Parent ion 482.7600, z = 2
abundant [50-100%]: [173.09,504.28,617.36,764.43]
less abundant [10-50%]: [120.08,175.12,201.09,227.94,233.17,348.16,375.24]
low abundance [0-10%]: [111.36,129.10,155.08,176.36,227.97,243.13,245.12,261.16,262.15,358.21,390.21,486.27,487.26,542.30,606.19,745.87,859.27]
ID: AEFIEISR
Estimated confidence: very strong
Formula: C43H69N11O14; Matched intensity: 85%; Backbone bonds with an ion: 6 of 7; Order not fixed by the main ion series: A1-E2
Marked peaks: 120.08 = immonium F | 173.09 = a2 | 175.12 = y1 | 201.09 = b2 | 233.17 = int(FI-CO) | 243.13 = int(IE) | 245.12 = y2-NH3 | 261.16 = int(FI) | 262.15 = y2 | 348.16 = b3 | 358.21 = y3-NH3 | 375.24 = y3 | 486.27 = y4-H2O | 487.26 = y4-NH3 | 504.28 = y4 | 617.36 = y5 | 764.43 = y6

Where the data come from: Species in the dataset: Mus musculus and Heterocephalus glaber. Experimental condition: extract: in-gel tryptic digest. Proteins were digested with trypsin. Tandem mass spectra were obtained on Orbitrap Exploris 480 by means of HCD fragmentation.